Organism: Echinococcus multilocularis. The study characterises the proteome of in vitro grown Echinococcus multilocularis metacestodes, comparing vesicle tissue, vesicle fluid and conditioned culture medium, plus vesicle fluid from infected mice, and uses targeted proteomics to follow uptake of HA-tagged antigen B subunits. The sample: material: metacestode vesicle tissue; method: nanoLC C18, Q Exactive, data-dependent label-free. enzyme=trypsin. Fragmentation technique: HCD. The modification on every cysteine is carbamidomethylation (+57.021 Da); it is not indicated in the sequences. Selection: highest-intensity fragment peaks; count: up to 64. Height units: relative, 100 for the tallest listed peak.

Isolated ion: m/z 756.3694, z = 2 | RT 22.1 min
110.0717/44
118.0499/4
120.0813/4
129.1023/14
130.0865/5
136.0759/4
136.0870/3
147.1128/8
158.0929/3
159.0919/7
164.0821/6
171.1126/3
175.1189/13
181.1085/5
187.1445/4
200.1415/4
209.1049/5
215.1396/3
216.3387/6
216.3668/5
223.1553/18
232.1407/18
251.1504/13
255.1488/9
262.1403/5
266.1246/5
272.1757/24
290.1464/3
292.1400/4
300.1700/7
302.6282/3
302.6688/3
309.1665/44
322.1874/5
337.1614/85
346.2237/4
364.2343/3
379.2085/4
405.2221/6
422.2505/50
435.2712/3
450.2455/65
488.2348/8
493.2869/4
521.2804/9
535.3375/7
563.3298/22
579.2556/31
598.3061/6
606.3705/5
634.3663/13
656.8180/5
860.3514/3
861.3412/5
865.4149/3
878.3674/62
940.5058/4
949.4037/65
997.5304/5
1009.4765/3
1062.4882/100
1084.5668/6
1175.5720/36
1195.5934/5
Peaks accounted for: Imm-H 110.0717; y1-NH3 158.0929; y1 175.1189; int. AH-CO 181.1085; int. AH 209.1049; int. HI-CO 223.1553; y2 232.1407; int. HI 251.1504; int. GAH 266.1246; a4 309.1665; int. AHI 322.1874; b4 337.1614; int. HII 364.2343; int. GAHI 379.2085; a5 422.2505; int. AHII 435.2712; b5 450.2455; a6 535.3375; b6 563.3298; y5 579.2556; a7 606.3705; b7 634.3663; y12^2+ 656.8180; y8-H2O 860.3514; y8-NH3 861.3412; y8 878.3674; y9 949.4037; y10 1062.4882; y11 1175.5720
Best candidate: AGAHIIAPSDMSEGR (confidence 99%)
PTMs: none | Molecular formula: C62H102N20O22S | Monoisotopic mass: 1510.7198 Da | Precursor error: +2.9 ppm | Share of listed intensity explained: 79% | Protein: Delta-aminolevulinic acid dehydratase (EmuJ_000471300, A0A068XYG4) | Position in protein: 191-205 | Species: Echinococcus multilocularis | Order not fixed by the main ion series: A1-A3, P8-D10, M11-E13